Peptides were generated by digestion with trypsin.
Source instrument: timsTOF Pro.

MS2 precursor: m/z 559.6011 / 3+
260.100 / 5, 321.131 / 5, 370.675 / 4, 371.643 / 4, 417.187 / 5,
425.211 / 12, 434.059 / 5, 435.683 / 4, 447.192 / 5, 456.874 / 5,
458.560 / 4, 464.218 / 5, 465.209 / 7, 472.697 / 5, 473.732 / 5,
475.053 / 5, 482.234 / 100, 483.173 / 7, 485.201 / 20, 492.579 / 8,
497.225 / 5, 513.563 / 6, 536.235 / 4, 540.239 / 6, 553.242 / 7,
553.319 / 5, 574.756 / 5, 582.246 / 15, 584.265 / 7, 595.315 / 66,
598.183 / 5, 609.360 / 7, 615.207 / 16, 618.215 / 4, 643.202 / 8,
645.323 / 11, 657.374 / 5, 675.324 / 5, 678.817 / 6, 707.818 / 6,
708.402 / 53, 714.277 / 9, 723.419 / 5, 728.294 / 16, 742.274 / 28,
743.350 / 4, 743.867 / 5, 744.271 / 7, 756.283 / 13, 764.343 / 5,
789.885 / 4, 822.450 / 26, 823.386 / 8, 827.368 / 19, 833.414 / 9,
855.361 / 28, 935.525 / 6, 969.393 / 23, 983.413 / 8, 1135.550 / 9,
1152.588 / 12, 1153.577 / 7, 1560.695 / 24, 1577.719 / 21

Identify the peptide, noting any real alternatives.
VC(cam)AGHGC(cam)INLIGSYR
Conf.: firm, 99%

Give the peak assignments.
371.643 → b7++
425.211 → y3+
464.218 → y4-H2O+
465.209 → y4-NH3+
482.234 → y4+
485.201 → b9++
582.246 → b6+
595.315 → y5+
645.323 → y11++
708.402 → y6+
714.277 → a7+
742.274 → b7+
822.450 → y7+
827.368 → a8+
855.361 → b8+
935.525 → y8+
969.393 → b9+
1135.550 → y10-NH3+
1152.588 → y10+
1560.695 → y14-NH3+
1577.719 → y14+

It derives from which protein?
Fibulin-1 (fbln1, A0A8D0D4E3, Sander lucioperca), residues 350 to 364.

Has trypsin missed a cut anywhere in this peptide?
It has none.